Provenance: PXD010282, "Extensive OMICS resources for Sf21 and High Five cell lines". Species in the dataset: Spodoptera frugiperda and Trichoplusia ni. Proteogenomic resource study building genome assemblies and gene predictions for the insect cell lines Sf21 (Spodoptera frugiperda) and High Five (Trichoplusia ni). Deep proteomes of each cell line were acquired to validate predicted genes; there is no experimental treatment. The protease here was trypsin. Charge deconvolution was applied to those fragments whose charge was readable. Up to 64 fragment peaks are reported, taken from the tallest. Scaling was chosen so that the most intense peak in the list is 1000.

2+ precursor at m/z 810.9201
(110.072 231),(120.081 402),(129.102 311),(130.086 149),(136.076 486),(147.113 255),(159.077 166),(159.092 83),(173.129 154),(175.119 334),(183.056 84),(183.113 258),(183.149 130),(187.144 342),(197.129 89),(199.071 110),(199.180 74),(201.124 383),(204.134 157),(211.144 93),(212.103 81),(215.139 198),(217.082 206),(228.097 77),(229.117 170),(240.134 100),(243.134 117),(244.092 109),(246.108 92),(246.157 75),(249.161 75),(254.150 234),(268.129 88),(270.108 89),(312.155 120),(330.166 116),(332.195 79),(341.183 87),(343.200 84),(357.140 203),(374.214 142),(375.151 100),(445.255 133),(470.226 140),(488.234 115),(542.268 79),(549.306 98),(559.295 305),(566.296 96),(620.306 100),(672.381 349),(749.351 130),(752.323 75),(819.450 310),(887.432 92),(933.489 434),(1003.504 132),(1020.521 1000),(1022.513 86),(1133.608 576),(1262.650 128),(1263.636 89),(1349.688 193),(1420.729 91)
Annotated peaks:
175.12 y1 +R
246.16 y2 +A
374.21 y4 +GA
445.26 y5 +A
559.30 y6 +N
672.38 y7 +L
819.45 y8 +F
933.49 y9 +N
1020.52 y10 +S
1133.61 y11 +L
1262.65 y12 +E
1349.69 y13 +S
1420.73 y14 +A
201.12 b2 +IS
488.23 b5 +ASE
542.27 y6-NH3
1003.50 y10-NH3
183.11 b2-H2O
254.15 b3-H2O
341.18 b4-H2O
470.23 b5-H2O
173.13 a2
159.08 int SA
199.07 int SE-H2O
215.14 int EL-CO
217.08 int SE
228.10 int SAS-H2O
243.13 int EL
246.11 int SAS
312.16 int SEL-H2O
330.17 int SEL
375.15 int SASE
120.08 imm F
Proposed sequence: ISASELSNFLNAGAAR
Est. probability: 99%
Mods: none
Chemical formula: C69H113N21O24
Monoisotopic mass: 1619.8267 Da
Precursor mass error: -0.7 ppm
Intensity explained: 63%
Backbone bonds with an ion: 13 of 15
Measured neutral mass: 1619.826 Da
Specificity: one end was not made by the enzyme
Order not shown by the fragments: I1-S2, G13-A14